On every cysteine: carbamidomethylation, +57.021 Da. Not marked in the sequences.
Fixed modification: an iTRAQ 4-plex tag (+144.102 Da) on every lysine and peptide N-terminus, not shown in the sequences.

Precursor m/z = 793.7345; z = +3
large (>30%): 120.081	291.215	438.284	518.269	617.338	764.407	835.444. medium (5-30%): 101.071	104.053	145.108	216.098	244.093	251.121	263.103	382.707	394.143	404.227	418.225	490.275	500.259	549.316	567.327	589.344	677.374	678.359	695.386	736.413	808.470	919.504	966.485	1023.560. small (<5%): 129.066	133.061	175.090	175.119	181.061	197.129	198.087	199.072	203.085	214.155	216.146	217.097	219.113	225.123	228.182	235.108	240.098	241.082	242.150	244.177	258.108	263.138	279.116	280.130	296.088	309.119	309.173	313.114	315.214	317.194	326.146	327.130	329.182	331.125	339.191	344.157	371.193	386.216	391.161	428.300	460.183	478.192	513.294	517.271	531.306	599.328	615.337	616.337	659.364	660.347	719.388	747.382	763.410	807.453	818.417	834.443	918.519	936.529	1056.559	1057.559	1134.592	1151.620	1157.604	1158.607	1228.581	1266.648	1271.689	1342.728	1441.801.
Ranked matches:
* ATSNVFAMFDQSQIQEFK (0.99)
Formula: C101[13C]6H163N25[15N]2O32S
Bond coverage: 17 of 17
Order not shown by the fragments: none
Peaks accounted for:
* 617.34 = b5+
* 518.27 = b4+
* 120.08 = immonium F
* 835.44 = b7+
* 438.28 = y2+
* 764.41 = b6+
* 291.22 = y1+
* 678.36 = y4-NH3+
* 695.39 = y4+
* 567.33 = y3+
* 808.47 = y5+
* 589.34 = a5+
* 549.32 = y3-H2O+
* 500.26 = b4-H2O+
* 216.10 = QS internal
* 966.49 = b8+
* 104.05 = immonium M
* 677.37 = y4-H2O+
* 145.11 = intact tag
* 1023.56 = y7+
* 263.10 = FD internal
* 404.23 = b3+
* 244.09 = DQ internal
* 251.12 = MF-CO internal
* 736.41 = a6+
* 490.28 = a4+
* 394.14 = MFD internal
* 919.50 = y6-NH3+
* 101.07 = immonium Q
* 936.53 = y6+
* 242.15 = QI internal
* 391.16 = FDQ internal
* 258.11 = QE internal
* 198.09 = QS-H2O internal
* 317.19 = b2+
* 216.15 = b1+
* 235.11 = FD-CO internal
* 386.22 = b3-H2O+
* 1134.59 = y8-NH3+
* 279.12 = MF internal
* 175.09 = AM-CO internal
* 339.19 = y4-H2O++
* 313.11 = DQS-H2O internal
* 331.13 = DQS internal
* 818.42 = b7-NH3+
* 747.38 = b6-NH3+
* 599.33 = b5-H2O+
* 219.11 = FA internal
* 807.45 = a7+
* 1266.65 = y9+
* 326.15 = QSQ-H2O internal
* 203.09 = AM internal
* 1228.58 = b10+
* 214.16 = QI-CO internal
* 344.16 = QSQ internal
* 371.19 = IQE internal
* 329.18 = SQI internal
* 240.10 = QE-H2O internal
* 1151.62 = y8+
* 918.52 = y6-H2O+
* 478.19 = FDQS internal

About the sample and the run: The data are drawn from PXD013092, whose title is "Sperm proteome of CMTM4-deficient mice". Sample species: Mus musculus. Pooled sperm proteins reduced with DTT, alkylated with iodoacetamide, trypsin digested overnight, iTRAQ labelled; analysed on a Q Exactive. Experimental condition: material: sperm; itraq mix: Cmtm4 knockout and wild type. Enzyme: trypsin. Spectrometer: Q Exactive.